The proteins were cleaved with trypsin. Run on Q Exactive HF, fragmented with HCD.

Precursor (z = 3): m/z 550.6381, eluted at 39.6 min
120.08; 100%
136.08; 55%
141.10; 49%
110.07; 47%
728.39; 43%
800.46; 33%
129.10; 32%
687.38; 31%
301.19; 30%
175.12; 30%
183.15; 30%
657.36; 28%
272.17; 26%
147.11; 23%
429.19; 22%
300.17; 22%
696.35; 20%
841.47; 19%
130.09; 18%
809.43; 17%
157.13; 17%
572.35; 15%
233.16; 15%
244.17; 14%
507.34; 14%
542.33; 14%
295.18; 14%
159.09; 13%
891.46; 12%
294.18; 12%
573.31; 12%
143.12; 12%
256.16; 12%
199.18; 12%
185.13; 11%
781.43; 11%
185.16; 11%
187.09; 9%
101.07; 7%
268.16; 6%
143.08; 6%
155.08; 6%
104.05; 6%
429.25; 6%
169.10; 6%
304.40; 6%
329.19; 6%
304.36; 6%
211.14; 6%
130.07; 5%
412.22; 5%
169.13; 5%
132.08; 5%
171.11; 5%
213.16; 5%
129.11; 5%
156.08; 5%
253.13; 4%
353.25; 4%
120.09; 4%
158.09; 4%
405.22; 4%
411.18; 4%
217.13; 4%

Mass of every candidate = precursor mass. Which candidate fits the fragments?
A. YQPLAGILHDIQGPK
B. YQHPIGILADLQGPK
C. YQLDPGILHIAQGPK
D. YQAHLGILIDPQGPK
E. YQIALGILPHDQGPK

B, YQHPIGILADLQGPK. b and y ions matched to peaks: 7 for A, 12 for B, 4 for C, 4 for D and 5 for E.

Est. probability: 99%
Fragment matches: 147.11 -> y1, 244.17 -> y2, 301.19 -> y3, 429.25 -> y4, 542.33 -> y5, 657.36 -> y6, 728.39 -> y7, 841.47 -> y8, 429.19 -> b3, 696.35 -> b6, 809.43 -> b7, 405.22 -> b7^2, 129.10 -> y1-18, 130.09 -> y1-17, 412.22 -> y4-17, 411.18 -> b3-18, 268.16 -> int(PIG), 101.07 -> imm(Q), 110.07 -> imm(H), 136.08 -> imm(Y)